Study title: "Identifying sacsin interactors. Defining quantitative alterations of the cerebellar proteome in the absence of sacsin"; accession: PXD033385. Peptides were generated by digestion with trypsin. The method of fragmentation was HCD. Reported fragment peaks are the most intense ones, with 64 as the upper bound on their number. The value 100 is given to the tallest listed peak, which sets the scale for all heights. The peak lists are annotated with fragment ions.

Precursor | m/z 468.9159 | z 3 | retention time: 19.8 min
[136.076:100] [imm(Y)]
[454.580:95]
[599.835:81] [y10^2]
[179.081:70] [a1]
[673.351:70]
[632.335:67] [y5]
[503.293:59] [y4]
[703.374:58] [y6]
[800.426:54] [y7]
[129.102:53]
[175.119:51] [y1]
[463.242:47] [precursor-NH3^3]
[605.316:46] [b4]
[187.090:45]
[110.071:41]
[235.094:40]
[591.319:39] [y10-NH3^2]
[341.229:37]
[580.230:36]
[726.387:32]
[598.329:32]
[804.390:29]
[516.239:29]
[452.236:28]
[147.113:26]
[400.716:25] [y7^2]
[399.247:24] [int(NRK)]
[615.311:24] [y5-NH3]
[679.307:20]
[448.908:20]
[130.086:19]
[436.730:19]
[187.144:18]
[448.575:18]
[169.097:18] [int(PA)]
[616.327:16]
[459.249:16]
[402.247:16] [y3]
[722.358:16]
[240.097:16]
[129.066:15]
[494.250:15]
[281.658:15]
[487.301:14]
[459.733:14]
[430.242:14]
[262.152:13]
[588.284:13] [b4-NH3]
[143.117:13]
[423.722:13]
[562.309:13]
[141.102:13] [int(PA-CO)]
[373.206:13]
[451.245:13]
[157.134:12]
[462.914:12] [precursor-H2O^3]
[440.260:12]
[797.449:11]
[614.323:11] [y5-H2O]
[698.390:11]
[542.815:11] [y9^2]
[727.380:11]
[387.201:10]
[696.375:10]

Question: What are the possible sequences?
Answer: (+43.01)-YNRKPAETNLR 90%